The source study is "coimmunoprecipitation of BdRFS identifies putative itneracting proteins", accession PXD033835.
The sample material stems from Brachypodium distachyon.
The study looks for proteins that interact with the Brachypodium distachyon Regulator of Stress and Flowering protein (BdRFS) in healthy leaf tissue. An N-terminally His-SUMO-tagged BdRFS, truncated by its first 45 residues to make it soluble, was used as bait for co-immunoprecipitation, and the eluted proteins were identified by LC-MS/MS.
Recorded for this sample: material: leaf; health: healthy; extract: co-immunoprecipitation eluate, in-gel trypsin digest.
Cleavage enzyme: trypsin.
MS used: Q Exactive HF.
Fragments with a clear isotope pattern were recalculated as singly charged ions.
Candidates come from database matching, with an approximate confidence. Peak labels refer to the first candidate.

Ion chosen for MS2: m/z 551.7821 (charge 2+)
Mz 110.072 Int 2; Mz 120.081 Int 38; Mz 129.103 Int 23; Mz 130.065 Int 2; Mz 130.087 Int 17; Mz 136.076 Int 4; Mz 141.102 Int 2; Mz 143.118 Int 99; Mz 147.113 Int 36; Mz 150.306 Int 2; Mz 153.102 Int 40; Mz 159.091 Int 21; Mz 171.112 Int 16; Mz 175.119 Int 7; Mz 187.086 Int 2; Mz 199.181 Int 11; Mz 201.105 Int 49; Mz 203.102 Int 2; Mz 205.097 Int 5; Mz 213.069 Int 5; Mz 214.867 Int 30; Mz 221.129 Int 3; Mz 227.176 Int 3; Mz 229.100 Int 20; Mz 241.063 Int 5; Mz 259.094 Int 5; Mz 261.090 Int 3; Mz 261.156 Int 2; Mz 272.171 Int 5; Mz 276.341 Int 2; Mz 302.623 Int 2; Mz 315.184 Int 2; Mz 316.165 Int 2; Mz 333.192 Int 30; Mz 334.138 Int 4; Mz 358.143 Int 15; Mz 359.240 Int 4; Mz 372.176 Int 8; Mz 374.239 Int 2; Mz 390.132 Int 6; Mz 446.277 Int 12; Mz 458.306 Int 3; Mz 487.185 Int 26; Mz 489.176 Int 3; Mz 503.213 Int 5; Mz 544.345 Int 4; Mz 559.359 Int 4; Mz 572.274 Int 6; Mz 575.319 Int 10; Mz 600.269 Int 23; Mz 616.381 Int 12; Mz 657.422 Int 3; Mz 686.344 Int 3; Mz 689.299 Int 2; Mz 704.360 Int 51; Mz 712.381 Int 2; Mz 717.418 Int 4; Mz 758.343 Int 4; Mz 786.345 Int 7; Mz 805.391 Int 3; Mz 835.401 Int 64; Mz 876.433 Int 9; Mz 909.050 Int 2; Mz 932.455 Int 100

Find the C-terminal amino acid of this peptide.
Lysine (K).

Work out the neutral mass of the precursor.
1101.550 Da, calculated as (m/z − 1.00728) × 2.

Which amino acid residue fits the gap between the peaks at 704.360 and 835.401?
The gap comes to 131.041. The residue that fits is methionine (M), residue mass 131.040.

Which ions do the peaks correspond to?
129.103 [y1-H2O], 130.087 [y1-NH3], 143.118 [a2], 147.113 [y1], 153.102 [b2-H2O], 159.091 [imm. W], 171.112 [b2], 201.105 [internal PM-CO], 229.100 [internal PM], 259.094 [internal EE], 261.090 [internal ME], 315.184 [y2-H2O], 316.165 [y2-NH3], 333.192 [y2], 358.143 [internal PME], 372.176 [internal EEL], 390.132 [internal MEE], 446.277 [y3], 487.185 [internal PMEE], 503.213 [internal MEEL], 575.319 [y4], 600.269 [internal PMEEL], 686.344 [y5-H2O], 704.360 [y5], 786.345 [internal PMEELW], 835.401 [y6], 932.455 [y7]

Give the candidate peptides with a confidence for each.
GLPMEELWK (secure)